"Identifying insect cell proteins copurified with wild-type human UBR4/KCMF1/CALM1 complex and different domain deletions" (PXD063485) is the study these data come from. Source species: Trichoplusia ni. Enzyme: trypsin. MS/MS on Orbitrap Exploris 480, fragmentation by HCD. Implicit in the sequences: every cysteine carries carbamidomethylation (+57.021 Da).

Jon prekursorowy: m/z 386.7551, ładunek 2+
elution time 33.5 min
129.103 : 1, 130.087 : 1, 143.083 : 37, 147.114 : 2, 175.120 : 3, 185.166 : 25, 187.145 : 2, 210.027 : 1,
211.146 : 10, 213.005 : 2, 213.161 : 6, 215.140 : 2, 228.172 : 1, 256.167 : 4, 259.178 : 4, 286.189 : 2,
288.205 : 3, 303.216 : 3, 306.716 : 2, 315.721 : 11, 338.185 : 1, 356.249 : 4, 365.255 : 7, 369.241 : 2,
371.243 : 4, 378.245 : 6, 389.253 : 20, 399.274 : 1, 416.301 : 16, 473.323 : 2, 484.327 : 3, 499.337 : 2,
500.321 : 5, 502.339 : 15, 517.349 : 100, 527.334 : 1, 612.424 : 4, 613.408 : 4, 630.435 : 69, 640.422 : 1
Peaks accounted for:
147.114  y1
389.253  y4
517.349  y5
259.178  y5++
630.435  y6
315.721  y6++
143.083  b1
256.167  b2
129.103  y1-H2O
130.087  y1-NH3
371.243  y4-H2O
500.321  y5-NH3
613.408  y6-NH3
228.172  a2
378.245  prec-NH3++
Peptide call: (carb)-VIKKGGK (prob. 65%)
Measured neutral mass: 771.496 Da